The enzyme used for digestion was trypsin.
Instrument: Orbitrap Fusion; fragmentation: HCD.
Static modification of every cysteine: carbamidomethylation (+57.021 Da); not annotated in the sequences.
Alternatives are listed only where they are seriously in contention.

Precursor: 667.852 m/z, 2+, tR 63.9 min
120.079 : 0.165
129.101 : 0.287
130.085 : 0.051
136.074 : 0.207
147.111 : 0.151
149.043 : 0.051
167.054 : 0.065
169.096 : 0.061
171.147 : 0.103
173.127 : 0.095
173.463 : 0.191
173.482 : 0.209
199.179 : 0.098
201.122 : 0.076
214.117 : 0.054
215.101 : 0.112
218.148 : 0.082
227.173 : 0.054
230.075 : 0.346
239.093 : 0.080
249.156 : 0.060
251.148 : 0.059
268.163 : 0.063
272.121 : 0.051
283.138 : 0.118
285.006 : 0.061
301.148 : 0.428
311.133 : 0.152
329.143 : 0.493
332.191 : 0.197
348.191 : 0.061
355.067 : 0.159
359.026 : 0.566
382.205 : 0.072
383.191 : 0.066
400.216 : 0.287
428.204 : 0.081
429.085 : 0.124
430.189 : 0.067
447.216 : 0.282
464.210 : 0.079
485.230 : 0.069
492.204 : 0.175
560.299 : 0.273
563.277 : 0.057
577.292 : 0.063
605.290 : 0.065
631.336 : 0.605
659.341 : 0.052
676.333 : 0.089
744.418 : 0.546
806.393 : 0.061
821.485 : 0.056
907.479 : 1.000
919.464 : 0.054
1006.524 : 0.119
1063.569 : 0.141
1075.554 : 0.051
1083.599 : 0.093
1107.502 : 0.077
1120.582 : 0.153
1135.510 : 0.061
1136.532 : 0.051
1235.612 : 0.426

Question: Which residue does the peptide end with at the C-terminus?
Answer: K, lysine.

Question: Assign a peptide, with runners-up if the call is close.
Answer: VN[Deamidated]GGVYLAIDNAK
Probability correct: 99%
Also possible: -

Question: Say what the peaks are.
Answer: 907.479 [y8], 631.336 [y6], 744.418 [y7], 329.143 [b4], 301.148 [a4], 1235.612 [y12], 230.075 [internal DN], 129.101 [y1-H2O], 447.216 [y4], 560.299 [y5], 136.074 [Imm-Y], 332.191 [y3], 1120.582 [y11], 311.133 [b4-H2O], 147.111 [y1], 1063.569 [y10], 215.101 [b2], 218.148 [y2], 201.122 [y2-NH3], 430.189 [y4-NH3], 348.191 [internal YLA], 214.117 [internal GGV], 272.121 [b3], 130.085 [y1-NH3]